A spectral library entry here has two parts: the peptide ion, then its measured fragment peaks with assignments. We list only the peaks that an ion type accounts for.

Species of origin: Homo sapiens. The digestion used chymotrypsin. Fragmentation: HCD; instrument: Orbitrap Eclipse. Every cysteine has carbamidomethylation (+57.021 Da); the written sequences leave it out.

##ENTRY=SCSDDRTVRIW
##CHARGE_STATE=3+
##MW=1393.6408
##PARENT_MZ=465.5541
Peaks
159.0920 59 [immonium W]
205.0977 18 [y1]
300.1739 29 [y2-H2O]
415.7554 33 [y6++]
473.2701 100 [y7++]
530.7827 23 [y8++]
574.3002 92 [y9++]
654.3162 49 [y10++]
Confidence in the match: very strong, 99%

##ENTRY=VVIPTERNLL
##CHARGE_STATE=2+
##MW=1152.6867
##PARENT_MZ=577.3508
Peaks
132.1017 6 [y1]
171.1129 2 [PT-CO internal]
171.1490 22 [a2]
199.1082 2 [PT internal]
199.1440 39 [b2]
312.2294 3 [b3]
412.7357 2 [y7-H2O++]
421.7407 22 [y7++]
478.2814 3 [y8++]
515.3322 3 [y4]
644.3737 4 [y5]
711.3760 4 [PTERNL internal]
745.4199 10 [y6]
824.4597 4 [y7-H2O]
842.4730 100 [y7]
955.5564 18 [y8]
Confidence in the match: very strong, 99%

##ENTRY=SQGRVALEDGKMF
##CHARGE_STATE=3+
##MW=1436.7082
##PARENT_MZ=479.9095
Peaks
120.0803 89 [immonium F]
166.0856 54 [y1]
216.0990 22 [b2]
297.1259 29 [y2]
528.2872 26 [b5]
571.3283 35 [a6]
582.3010 19 [b6-NH3]
599.3265 100 [b6]
684.4132 42 [a7]
712.4093 89 [b7]
726.3148 19 [y6]
Confidence in the match: very strong, 99%